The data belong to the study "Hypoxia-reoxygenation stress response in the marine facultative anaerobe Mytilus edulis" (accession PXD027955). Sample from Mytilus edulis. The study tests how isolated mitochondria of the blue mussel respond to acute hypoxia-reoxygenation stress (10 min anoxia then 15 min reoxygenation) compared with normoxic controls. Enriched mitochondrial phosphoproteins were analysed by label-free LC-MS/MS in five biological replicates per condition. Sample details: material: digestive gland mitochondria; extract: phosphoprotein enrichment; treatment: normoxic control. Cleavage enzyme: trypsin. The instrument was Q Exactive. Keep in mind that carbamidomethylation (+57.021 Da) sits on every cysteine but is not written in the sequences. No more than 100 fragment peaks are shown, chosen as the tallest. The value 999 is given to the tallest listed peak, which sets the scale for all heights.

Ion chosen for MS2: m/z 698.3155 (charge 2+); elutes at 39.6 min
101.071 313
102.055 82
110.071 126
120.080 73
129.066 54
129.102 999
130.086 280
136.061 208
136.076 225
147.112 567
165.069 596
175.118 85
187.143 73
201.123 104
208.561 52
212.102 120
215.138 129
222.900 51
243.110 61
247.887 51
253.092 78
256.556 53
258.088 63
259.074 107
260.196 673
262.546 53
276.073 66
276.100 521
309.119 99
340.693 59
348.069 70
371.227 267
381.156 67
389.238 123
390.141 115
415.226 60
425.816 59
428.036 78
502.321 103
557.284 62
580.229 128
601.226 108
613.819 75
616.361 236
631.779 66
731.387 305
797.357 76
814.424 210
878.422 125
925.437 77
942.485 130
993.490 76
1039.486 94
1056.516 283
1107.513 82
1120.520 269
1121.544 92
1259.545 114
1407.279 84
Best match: M(+15.99)QNQM(+15.99)DNLELK
Assignment confidence: 99%
Other contenders: none found
Modified residues: oxidation on M1 and oxidation on M5; Elemental formula: C55H94N16O22S2; Monoisotopic mass: 1394.6170 Da; Mass error: -0.4 ppm; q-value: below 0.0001
Fragment matches: [(147.112, "y1"), (260.196, "y2"), (389.238, "y3"), (502.321, "y4"), (616.361, "y5"), (731.387, "y6"), (878.422, "y7"), (1120.520, "y9"), (276.100, "b2"), (390.141, "b3"), (129.102, "y1-H2O"), (130.086, "y1-NH3"), (371.227, "y3-H2O"), (814.424, "y7-CH4SO"), (942.485, "y8-CH4SO"), (212.102, "b2-CH4SO"), (258.088, "b2-H2O"), (259.074, "b2-NH3"), (101.071, "immonium Q"), (102.055, "immonium E")]